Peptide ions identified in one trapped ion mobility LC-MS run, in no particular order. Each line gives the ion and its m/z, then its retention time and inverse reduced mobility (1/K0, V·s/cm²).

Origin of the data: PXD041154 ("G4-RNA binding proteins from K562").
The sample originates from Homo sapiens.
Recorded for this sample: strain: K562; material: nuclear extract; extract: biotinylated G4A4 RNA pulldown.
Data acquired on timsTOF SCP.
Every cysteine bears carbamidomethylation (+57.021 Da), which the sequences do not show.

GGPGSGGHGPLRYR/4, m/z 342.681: 10.1 min, 1/K0 0.691
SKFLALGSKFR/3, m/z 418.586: 19.8 min, 1/K0 0.782
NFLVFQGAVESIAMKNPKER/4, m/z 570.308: 33.3 min, 1/K0 0.860
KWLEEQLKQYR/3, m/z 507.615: 20.9 min, 1/K0 0.808
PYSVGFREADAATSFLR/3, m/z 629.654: 31.0 min, 1/K0 0.839
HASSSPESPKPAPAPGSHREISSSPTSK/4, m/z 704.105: 8.1 min, 1/K0 0.964
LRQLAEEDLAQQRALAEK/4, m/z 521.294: 18.8 min, 1/K0 0.815
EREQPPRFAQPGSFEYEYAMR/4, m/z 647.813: 25.6 min, 1/K0 0.957
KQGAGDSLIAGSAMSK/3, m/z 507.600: 16.2 min, 1/K0 0.811
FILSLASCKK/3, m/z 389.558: 23.4 min, 1/K0 0.729
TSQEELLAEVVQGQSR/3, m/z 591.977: 33.1 min, 1/K0 0.865
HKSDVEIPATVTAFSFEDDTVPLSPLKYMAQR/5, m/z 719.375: 38.3 min, 1/K0 0.952
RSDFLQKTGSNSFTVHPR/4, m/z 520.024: 17.1 min, 1/K0 0.805
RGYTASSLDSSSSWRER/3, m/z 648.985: 16.7 min, 1/K0 0.933
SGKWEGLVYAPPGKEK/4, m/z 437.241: 20.0 min, 1/K0 0.766
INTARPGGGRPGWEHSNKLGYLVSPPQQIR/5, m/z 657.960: 21.1 min, 1/K0 0.953
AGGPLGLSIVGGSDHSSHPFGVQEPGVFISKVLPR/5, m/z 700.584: 36.5 min, 1/K0 1.002
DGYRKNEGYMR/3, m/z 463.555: 9.6 min, 1/K0 0.767
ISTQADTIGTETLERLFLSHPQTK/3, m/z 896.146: 37.3 min, 1/K0 1.101
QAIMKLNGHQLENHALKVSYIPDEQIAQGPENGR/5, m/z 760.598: 24.7 min, 1/K0 1.015
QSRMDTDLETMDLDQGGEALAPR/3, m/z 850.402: 28.6 min, 1/K0 0.927
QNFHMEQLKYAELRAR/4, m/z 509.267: 20.8 min, 1/K0 0.764
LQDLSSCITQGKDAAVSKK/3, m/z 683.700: 18.3 min, 1/K0 0.939
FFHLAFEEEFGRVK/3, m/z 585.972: 32.0 min, 1/K0 0.867
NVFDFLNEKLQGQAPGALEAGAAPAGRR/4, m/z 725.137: 35.5 min, 1/K0 0.991
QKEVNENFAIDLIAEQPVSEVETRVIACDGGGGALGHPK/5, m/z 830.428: 37.4 min, 1/K0 1.037
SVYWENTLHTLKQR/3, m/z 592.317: 23.6 min, 1/K0 0.905